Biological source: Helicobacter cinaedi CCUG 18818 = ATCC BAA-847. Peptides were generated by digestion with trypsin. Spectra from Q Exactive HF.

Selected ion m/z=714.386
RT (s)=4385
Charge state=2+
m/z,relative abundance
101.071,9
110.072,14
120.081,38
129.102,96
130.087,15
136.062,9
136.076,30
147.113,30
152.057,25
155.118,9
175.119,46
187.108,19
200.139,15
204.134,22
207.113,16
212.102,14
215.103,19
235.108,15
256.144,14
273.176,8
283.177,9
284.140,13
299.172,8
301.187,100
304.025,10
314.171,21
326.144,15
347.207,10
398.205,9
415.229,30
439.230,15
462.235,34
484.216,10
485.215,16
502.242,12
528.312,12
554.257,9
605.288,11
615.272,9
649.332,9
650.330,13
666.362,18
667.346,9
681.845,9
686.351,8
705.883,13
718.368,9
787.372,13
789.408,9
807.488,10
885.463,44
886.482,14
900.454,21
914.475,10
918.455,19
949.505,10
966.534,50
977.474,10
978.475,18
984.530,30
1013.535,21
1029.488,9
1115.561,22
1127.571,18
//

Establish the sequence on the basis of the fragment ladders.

The precursor is at m/z 714.386, its charge is 2+, and its neutral mass is 1426.757 Da.

y series, read from the C-terminus, beginning at water plus a proton (19.018):
y1 147.113: +128.095 = K
y2 204.134: +57.021 = G
y3 301.187: +97.053 = P
y4 415.229: +114.042 = N
y5 528.312: +113.083 = L/I
y? 966.534: +438.222 = unidentified residues
Delta (MH+ - last y): 461.23 = unidentified residues

b-ion series, N-terminus onward, starting at 1.007 (a proton):
b2 200.139: +199.132 = a gap that fits A + K (order open)
b3 347.207: +147.068 = F
b4 462.235: +115.028 = D
b? 787.372: +325.137 = unidentified residues
b? 900.454: +113.082 = L/I
b? 1013.535: +113.081 = L/I
b? 1127.571: +114.036 = N
MH+ - H2O - last b ion: 282.18 = unidentified residues

These singly charged ions give only part of the sequence: {199.132}FD{325.137}LLNPGK. Each L may be isoleucine.

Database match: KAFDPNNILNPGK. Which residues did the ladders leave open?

KA accounts for the 199.132 gap (calc. 199.132).
PNN accounts for the 325.137 gap (calc. 325.139).
Its calculated mass is 1426.757 Da, and the precursor gives 1426.757.

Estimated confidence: 99%
Peak annotations: 301.187: y3+, 129.102: y1-H2O+, 966.534: y9+, 120.081: immonium F, 462.235: b4+, 415.229: y4+, 147.113: y1+, 204.134: y2+, 1013.535: b9+, 900.454: b8+, 187.108: y2-NH3+, 1127.571: b10+, 200.139: b2+, 439.230: int(PNNI), 326.144: int(PNN), 130.087: y1-NH3+, 787.372: b7+, 650.330: y12++, 528.312: y5+, 949.505: y9-NH3+, 347.207: b3+, 398.205: y4-NH3+, 283.177: y3-H2O+